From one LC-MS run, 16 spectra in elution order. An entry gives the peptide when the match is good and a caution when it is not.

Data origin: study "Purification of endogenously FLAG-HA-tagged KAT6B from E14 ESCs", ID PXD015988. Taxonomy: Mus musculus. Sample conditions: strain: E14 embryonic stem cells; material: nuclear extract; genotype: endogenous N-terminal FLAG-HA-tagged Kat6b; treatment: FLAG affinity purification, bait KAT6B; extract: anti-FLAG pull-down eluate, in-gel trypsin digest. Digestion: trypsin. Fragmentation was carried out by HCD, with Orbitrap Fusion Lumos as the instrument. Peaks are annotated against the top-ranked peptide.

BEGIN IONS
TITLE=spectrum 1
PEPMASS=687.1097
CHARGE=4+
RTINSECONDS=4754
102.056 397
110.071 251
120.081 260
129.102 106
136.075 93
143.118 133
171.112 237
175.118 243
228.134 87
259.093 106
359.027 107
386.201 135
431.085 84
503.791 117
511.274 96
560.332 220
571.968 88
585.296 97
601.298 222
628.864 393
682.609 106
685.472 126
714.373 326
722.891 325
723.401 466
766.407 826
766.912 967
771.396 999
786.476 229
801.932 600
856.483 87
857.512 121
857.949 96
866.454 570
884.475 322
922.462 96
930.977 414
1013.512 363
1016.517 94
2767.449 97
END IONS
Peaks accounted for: immonium E = 102.056 | immonium H = 110.071 | internal IG-CO = 143.118 | internal IG = 171.112 | y1 = 175.118 | internal EE = 259.093 | b7^2 = 386.201 | y9^2 = 503.791 | y14^3 = 511.274 | y10^2 = 560.332 | b5 = 601.298 | y11^2 = 628.864 | prec-NH3^4 = 682.609 | b6 = 714.373 | y13^2 = 722.891 | y14^2 = 766.407 | y14^2 iso1 = 766.912 | b7 = 771.396 | y15^2 = 801.932 | a8 = 856.483 | y16-NH3^2 = 857.949 | y16^2 = 866.454 | b8 = 884.475 | y17-NH3^2 = 922.462 | y17^2 = 930.977 | b9 = 1013.512
Peptide call: REVESIGLEEASGMHLPERPIAAPR via the M+1 peak [confident, 99%]
Taxon: Mus musculus
Measured neutral mass: 2744.410 Da (M+1 peak)

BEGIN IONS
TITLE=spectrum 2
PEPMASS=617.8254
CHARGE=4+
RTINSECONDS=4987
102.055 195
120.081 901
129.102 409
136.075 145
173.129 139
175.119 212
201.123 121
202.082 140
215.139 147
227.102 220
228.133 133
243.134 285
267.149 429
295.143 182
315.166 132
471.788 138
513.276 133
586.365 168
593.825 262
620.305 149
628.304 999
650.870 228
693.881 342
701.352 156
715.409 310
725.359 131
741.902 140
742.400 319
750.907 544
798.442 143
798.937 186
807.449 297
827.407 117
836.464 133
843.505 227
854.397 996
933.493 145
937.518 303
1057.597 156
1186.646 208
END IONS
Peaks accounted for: immonium E = 102.055 | internal SI-CO = 173.129 | y1 = 175.119 | internal SI = 201.123 | internal NS = 202.082 | internal IE-CO = 215.139 | internal PE = 227.102 | internal IN = 228.133 | internal IE = 243.134 | internal INS = 315.166 | y8^2 = 471.788 | b4 = 513.276 | y5 = 586.365 | y10^2 = 593.825 | b5 = 628.304 | y12^2 = 693.881 | y6 = 715.409 | b6 = 725.359 | y13-H2O^2 = 741.902 | y13-NH3^2 = 742.400 | y13^2 = 750.907 | y14-H2O^2 = 798.442 | y14-NH3^2 = 798.937 | y14^2 = 807.449 | y7 = 843.505 | b7 = 854.397 | y9 = 1057.597 | y10 = 1186.646
Peptide call: NRIEDPEINSIEDVKEGQLLR via the M+1 peak [confident, 99%]
Taxon: Mus musculus
Measured neutral mass: 2467.272 Da (M+1 peak)

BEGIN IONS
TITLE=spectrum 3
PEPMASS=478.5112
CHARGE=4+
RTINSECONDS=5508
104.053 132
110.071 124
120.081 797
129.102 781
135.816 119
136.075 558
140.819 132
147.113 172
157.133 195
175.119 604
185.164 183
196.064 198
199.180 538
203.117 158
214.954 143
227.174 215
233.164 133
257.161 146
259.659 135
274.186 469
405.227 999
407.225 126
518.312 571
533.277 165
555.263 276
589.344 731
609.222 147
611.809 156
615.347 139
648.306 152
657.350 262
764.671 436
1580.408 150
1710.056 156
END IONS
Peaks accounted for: immonium M = 104.053 | immonium F = 120.081 | y1 = 175.119 | y3^2 = 203.117 | y2-NH3 = 257.161 | y4^2 = 259.659 | y2 = 274.186 | y3 = 405.227 | y4 = 518.312 | b9^2 = 555.263 | y5 = 589.344 | b10^2 = 611.809
Peptide call: FKM[Oxidation]QSLDKDIVALMVR via the M+1 peak [probable, 90%]
Taxon: Mus musculus
Measured neutral mass: 1910.016 Da (M+1 peak)

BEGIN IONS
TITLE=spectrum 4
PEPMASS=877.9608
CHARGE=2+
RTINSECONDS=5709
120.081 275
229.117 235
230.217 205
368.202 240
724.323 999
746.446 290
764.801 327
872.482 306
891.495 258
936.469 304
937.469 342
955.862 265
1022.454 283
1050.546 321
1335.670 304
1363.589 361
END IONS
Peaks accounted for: immonium F = 120.081 | y7 = 724.323 | y9-CH4SO = 872.482 | y9 = 936.469 | y9 iso1 = 937.469 | y13 = 1335.670
Peptide call: FTGINTAILVGGM[Oxidation]STQK via the M+1 peak [possible, 60%]
Measured neutral mass: 1753.907 Da (M+1 peak)

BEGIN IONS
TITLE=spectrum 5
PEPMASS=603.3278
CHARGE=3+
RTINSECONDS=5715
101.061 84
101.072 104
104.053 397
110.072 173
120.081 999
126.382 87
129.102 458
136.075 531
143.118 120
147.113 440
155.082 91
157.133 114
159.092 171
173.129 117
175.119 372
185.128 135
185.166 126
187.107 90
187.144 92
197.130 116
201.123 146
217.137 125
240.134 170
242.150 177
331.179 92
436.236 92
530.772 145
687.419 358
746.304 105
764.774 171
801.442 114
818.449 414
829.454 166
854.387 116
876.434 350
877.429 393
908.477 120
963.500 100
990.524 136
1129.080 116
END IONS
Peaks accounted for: immonium Q = 101.072 | immonium M = 104.053 | immonium H = 110.072 | y1-H2O = 129.102 | y1 = 147.113 | immonium W = 159.092 | b2 = 242.150 | y5 = 687.419 | b9 = 876.434
Peptide call: LQGHPNSAALMIQWLK via the M+1 peak [probable, 90%]
Taxon: Mus musculus
Measured neutral mass: 1806.962 Da (M+1 peak)

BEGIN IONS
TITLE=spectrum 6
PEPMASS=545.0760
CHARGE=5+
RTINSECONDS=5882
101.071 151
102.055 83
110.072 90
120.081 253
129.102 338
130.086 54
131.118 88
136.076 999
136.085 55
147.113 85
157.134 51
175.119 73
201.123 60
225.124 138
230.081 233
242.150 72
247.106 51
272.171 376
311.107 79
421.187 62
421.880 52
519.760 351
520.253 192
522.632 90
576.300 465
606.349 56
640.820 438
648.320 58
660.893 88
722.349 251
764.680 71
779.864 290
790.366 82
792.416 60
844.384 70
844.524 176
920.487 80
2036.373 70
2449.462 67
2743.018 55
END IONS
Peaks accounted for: immonium Q = 101.071 | immonium E = 102.055 | immonium H = 110.072 | immonium Y = 136.076 | y1 = 175.119 | internal LS = 201.123 | b2-NH3 = 225.124 | b2 = 242.150 | y2 = 272.171 | y8^2 = 519.760 | y9^2 = 576.300 | y10^2 = 640.820 | y11^2 = 722.349 | y12^2 = 779.864 | b8 = 920.487
Peptide call: LQDLLHEALQDYELSQRHEEPR via the M+2 peak [probable, 85%]
Taxon: Mus musculus
Measured neutral mass: 2720.344 Da (M+2 peak)

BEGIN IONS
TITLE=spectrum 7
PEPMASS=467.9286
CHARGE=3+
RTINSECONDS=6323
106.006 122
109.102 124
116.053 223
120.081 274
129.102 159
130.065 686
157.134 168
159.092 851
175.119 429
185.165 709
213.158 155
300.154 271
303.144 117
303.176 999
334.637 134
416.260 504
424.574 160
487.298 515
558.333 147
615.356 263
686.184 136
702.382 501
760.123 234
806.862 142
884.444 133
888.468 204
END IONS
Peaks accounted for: immonium W = 159.092 | y1 = 175.119 | a2 = 185.165 | b2 = 213.158 | internal LDA = 300.154 | y3 = 303.176 | y4 = 416.260 | y5 = 487.298 | y6 = 558.333 | y7 = 615.356 | y8 = 702.382 | y9 = 888.468
Peptide call: VLDAIWSGAALGAR via the M+2 peak [confident, 99%]
Taxon: Mus musculus
Measured neutral mass: 1400.764 Da (M+2 peak)

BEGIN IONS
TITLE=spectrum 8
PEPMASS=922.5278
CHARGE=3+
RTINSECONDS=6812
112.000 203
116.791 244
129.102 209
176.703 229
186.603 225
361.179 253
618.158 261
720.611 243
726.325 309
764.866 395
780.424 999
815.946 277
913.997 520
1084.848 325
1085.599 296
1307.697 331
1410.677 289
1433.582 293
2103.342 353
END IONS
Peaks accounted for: y1-H2O = 129.102 | y14^2 = 780.424 | y15^2 = 815.946 | y17^2 = 913.997
Peptide call: AVLQALEVLPVAPPPEPRPLTAEEVK via the M+2 peak [possible, 60%]
Measured neutral mass: 2764.562 Da (M+2 peak)

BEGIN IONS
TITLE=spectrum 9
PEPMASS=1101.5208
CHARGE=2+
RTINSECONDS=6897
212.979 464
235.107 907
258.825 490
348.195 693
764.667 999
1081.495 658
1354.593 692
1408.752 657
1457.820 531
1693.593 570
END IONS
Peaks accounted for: b2 = 235.107 | b3 = 348.195 | y10 = 1081.495 | y12 = 1354.593
Peptide call: SFLIDNGVC[Carbamidomethyl]LDSFSQAAAER via the M+2 peak [possible, 55%]
Measured neutral mass: 2201.027 Da (M+2 peak)

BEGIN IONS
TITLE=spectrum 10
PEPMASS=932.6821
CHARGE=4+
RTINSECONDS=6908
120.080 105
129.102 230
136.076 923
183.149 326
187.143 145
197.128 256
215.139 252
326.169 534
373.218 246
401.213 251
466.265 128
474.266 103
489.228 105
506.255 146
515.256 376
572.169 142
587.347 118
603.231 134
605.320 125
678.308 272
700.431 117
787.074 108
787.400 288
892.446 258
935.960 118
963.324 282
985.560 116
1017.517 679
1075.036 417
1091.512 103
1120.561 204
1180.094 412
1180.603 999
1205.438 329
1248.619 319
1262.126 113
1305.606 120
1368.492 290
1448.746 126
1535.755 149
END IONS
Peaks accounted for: immonium F = 120.080 | y1-H2O = 129.102 | immonium Y = 136.076 | internal PV = 197.128 | internal PID = 326.169 | y5-NH3 = 489.228 | y5 = 506.255 | b4 = 572.169 | b9^2 = 603.231 | y6 = 605.320 | y21^3 = 787.074 | b7 = 963.324 | y18^2 = 1017.517 | y19^2 = 1075.036 | y10 = 1091.512 | y21^2 = 1180.094 | y21^2 iso1 = 1180.603 | b9 = 1205.438 | b10 = 1368.492
Peptide call: C[Carbamidomethyl]C[Carbamidomethyl]NHPYMIEYPIDPVTQEFKIDEELVTNSGK via the M+1 peak [probable, 90%]
Taxon: Mus musculus
Measured neutral mass: 3726.699 Da (M+1 peak)

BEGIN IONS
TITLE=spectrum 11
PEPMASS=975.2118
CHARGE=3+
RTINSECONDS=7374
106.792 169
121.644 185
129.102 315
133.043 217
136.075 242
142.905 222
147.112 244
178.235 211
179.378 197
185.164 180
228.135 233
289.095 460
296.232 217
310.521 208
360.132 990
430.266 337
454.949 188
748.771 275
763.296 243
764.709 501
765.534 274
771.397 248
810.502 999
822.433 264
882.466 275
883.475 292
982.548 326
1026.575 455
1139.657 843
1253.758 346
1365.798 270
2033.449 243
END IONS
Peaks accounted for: y1-H2O = 129.102 | a1 = 133.043 | y1 = 147.112 | internal QV = 228.135 | b2 = 289.095 | b3 = 360.132 | y4 = 430.266 | y8 = 810.502 | b16-H2O^2 = 883.475 | y10 = 1026.575 | y11 = 1139.657
Peptide call: C[Carbamidomethyl]QALGVITEKETQVILLDTPGIISPVK via the M+1 peak [probable, 90%]
Taxon: Mus musculus
Measured neutral mass: 2922.614 Da (M+1 peak)

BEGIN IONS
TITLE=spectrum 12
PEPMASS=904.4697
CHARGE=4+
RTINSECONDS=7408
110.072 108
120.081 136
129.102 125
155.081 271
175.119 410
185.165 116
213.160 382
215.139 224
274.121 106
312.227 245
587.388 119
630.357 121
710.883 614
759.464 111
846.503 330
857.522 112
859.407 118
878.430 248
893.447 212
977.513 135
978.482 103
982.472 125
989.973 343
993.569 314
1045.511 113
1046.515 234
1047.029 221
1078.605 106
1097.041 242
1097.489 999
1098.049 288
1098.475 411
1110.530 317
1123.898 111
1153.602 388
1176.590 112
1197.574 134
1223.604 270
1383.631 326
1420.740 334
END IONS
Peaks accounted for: immonium H = 110.072 | immonium F = 120.081 | internal PG = 155.081 | y1 = 175.119 | internal LV-CO = 185.165 | internal LV = 213.160 | internal IT = 215.139 | internal IC[Carbamidomethyl] = 274.121 | y5 = 587.388 | y13^2 = 710.883 | y7 = 759.464 | y8 = 846.503 | b15-NH3^2 = 859.407 | b8 = 982.472 | b17^2 = 989.973 | y9 = 993.569 | b18^2 = 1046.515 | b19^2 = 1097.041 | b9 = 1097.489 | y10 = 1153.602 | y13 = 1420.740
Peptide call: VC[Carbamidomethyl]NHPNLFDPRPVTSPFITPGIC[Carbamidomethyl]FSTASLVLR via the M+2 peak [probable, 90%]
Measured neutral mass: 3613.850 Da (M+2 peak)

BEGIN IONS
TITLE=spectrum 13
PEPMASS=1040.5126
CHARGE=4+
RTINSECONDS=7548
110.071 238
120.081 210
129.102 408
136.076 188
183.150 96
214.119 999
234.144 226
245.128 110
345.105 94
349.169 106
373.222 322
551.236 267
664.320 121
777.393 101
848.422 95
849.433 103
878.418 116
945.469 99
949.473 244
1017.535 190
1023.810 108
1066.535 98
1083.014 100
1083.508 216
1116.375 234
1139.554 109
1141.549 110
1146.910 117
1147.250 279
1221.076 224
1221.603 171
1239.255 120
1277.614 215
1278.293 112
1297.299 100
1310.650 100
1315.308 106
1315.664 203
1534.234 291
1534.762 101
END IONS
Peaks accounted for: immonium H = 110.071 | immonium F = 120.081 | y1-H2O = 129.102 | immonium Y = 136.076 | b2 = 214.119 | y2 = 234.144 | internal PF = 245.128 | y3 = 349.169 | internal PFK = 373.222 | y5 = 551.236 | y6 = 664.320 | y7 = 777.393 | y8 = 848.422 | y8 iso1 = 849.433 | y17^2 = 945.469 | y9 = 949.473 | y19^2 = 1083.014 | y19^2 iso1 = 1083.508 | y20^2 = 1139.554 | y30^3 = 1147.250 | y21^2 = 1221.076 | y32^3 = 1239.255 | y22^2 = 1277.614 | y34^3 = 1315.308 | y27^2 = 1534.234
Peptide call: VNIDFEPFKPIN[Deamidated]TSLYLC[Carbamidomethyl]DNKFHTEALTALLSDDSK via the M+2 peak [probable, 85%]
Taxon: Mus musculus
Measured neutral mass: 4158.021 Da (M+2 peak)

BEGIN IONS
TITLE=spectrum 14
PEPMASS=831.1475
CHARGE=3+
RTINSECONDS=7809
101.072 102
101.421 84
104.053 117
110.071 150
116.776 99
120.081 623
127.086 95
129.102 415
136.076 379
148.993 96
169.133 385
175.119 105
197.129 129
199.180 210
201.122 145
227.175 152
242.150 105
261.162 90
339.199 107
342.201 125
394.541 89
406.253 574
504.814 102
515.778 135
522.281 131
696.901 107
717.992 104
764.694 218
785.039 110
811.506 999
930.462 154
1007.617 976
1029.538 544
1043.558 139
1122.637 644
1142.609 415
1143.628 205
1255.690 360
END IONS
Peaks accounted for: immonium Q = 101.072 | immonium M = 104.053 | y1-H2O = 129.102 | internal PV-CO = 169.133 | internal PV = 197.129 | internal LL-CO = 199.180 | y2-NH3 = 201.122 | internal LL = 227.175 | internal QI = 242.150 | internal PQI = 339.199 | internal LID = 342.201 | y8^2 = 406.253 | y8 = 811.506 | b9 = 930.462 | y10 = 1007.617 | b10 = 1029.538 | y11 = 1122.637 | b11 = 1142.609 | b12 = 1255.690
Peptide call: VKGQVSEMAVLLIDPVPQIAALAK via the M+1 peak [probable, 90%]
Taxon: Mus musculus
Measured neutral mass: 2490.421 Da (M+1 peak)

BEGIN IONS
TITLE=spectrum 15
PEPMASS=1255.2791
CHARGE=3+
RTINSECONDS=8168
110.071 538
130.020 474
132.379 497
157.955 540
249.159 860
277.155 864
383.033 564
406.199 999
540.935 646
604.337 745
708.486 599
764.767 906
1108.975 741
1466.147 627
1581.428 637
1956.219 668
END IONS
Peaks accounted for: a2 = 249.159 | b2 = 277.155 | b3 = 406.199 | b5 = 604.337
Peptide call: YLEVVLNTLQQASQAQVDKSDFDM[Oxidation]VDYLN[Deamidated]ELR via the M+2 peak [unlikely, 15%] or YLEVVLN[Deamidated]TLQQASQAQVDKSDFDM[Oxidation]VDYLNELR via the M+2 peak [unlikely, 15%]
Measured neutral mass: 3762.815 Da (M+2 peak)

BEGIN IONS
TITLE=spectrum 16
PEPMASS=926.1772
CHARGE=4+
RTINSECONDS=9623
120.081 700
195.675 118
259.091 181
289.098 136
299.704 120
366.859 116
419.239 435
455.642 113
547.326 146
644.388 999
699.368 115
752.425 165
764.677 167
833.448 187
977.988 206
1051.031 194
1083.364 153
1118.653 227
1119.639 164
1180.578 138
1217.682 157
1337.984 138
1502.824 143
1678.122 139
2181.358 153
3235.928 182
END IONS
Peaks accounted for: immonium F = 120.081 | internal EE = 259.091 | internal C[Carbamidomethyl]Q = 289.098 | y3 = 419.239 | y4 = 547.326 | y5 = 644.388 | y14^2 = 833.448 | y17^2 = 1051.031 | b9 = 1083.364 | y9 = 1118.653 | y29^3 = 1180.578 | y10 = 1217.682 | y13 = 1502.824
Peptide call: C[Carbamidomethyl]TEDM[Oxidation]TAEELQQFFC[Carbamidomethyl]QYGEVVDVFIPKPFR via the M+2 peak [probable, 90%]
Taxon: Mus musculus
Measured neutral mass: 3700.680 Da (M+2 peak)